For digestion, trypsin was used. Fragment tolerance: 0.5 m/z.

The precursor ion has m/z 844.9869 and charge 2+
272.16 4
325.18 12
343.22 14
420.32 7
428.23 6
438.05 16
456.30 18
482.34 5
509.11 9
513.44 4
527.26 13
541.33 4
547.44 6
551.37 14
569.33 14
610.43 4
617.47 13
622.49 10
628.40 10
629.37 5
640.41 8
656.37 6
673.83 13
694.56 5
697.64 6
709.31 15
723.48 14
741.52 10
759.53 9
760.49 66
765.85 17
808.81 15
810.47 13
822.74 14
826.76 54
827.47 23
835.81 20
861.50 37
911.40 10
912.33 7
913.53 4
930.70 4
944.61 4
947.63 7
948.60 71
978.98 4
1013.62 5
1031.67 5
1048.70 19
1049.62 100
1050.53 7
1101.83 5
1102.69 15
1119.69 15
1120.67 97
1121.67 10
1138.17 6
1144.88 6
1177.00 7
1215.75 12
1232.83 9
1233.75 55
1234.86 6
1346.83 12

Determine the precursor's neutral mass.
With 1.00728 as the proton mass, (m/z − 1.00728) × 2 = 1687.959 Da.

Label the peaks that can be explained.
b3: 272.16
b4-H2O: 325.18
b4: 343.22
y3: 420.32
b5: 456.30
a6: 541.33
b6-H2O: 551.37
b6: 569.33
y11++: 617.47
b7-H2O: 622.49
b7: 640.41
y12++: 673.83
b8-H2O: 723.48
b8: 741.52
y6: 760.49
b9-H2O: 810.47
y7: 861.50
y8-H2O: 930.70
y8: 948.60
y9-H2O: 1031.67
y9: 1049.62
y9 isotope: 1050.53
y10-H2O: 1102.69
y10: 1120.67
y10 isotope: 1121.67
y11-H2O: 1215.75
y11: 1233.75
y11 isotope: 1234.86
y12: 1346.83

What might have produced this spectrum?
{"SALAILATSTPNEVK(+8)R(+10)": "very strong"}

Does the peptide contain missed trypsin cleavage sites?
It has none.